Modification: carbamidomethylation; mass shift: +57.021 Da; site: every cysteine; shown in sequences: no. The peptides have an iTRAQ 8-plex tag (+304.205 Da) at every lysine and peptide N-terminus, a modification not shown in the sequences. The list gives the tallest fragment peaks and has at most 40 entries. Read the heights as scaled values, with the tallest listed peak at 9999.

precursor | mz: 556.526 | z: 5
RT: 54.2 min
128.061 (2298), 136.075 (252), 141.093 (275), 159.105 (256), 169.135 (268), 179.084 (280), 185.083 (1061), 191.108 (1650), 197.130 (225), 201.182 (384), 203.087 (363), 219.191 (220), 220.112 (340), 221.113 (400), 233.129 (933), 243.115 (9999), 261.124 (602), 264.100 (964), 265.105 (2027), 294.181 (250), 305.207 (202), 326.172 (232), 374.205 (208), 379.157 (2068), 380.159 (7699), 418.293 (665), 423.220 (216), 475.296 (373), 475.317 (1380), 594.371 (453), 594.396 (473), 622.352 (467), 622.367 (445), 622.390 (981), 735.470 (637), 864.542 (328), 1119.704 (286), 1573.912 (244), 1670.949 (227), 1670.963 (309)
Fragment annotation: 864.542 (y5), 1119.704 (y8 +AAI), 1573.912 (y12), 1670.963 (y13 +P), 418.293 (b1 +L), 475.317 (b2 +G), 622.390 (b3 +F), 735.470 (b4 +L), 594.396 (a3), 136.075 (immonium Y)
Putative peptide: LGFLPYLPPVEEAAISGLKR (fairly confident)
Mods: only the fixed ones
Chemical formula: C117[13C]14H212N30[15N]2O33
Explained intensity: 14%
Neutral mass: 2777.594 Da
Residues the ladder does not order: P5-L7, P9-E12, A13-I15, S16-R20

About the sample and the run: The sample analysed here came from Arachis hypogaea. The sample: run type: fraction series; material: shell; extract: high-pH reversed-phase peptide fraction; itraq channels: mixed treatment conditions. Proteolysis: trypsin. For these measurements the instrument was TripleTOF 5600.